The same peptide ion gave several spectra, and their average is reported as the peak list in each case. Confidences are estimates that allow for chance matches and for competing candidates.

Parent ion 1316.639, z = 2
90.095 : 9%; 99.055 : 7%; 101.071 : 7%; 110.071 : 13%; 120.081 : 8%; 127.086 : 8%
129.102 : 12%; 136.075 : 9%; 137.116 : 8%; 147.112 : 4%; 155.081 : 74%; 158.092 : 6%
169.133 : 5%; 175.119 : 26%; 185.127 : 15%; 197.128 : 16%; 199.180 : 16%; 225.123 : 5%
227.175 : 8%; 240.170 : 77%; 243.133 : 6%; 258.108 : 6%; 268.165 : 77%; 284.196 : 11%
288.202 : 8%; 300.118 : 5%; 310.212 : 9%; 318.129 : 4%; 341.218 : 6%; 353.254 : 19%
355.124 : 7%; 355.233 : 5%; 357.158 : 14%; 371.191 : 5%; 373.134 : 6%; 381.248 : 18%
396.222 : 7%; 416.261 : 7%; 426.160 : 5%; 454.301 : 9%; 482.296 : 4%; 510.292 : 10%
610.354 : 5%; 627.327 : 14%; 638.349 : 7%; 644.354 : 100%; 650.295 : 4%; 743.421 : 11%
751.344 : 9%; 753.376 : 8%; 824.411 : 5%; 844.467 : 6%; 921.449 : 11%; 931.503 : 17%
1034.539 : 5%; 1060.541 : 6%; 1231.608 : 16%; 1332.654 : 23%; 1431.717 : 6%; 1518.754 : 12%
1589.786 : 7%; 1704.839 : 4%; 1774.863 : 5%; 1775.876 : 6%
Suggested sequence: AM(+57.02)LIEGADANASVTGNESTVPMQLR - uncertain / AMLIEGAD(+57.02)ANASVTGNESTVPMQLR - outside chance / AMLIE(+57.02)GADANASVTGNESTVPMQLR - outside chance / (+57.02)-AMLIEGADANASVTGNESTVPMQLR - outside chance
Organism: Escherichia coli
Peak assignments under the best match: y5 (644.35) | y1 (175.12) | y12 (1332.65) | y8 (931.50) | y11 (1231.61) | y5-NH3 (627.33) | internal-PMQ (357.16) | y14 (1518.75) | y6 (743.42) | y2 (288.20) | Q immonium (101.07) | y3 (416.26) | y15 (1589.79) | y1-NH3 (158.09) | y9 (1060.54) | y17 iso1 (1775.88) | internal-EGAD (373.13) | y7 (844.47) | internal-EGA (258.11) | y13 (1431.72) | y17 (1774.86) | internal-IEGA (371.19) | internal-EST-H2O (300.12) | internal-EST (318.13)

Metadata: The sample originates from Escherichia coli. Dissociation method: HCD.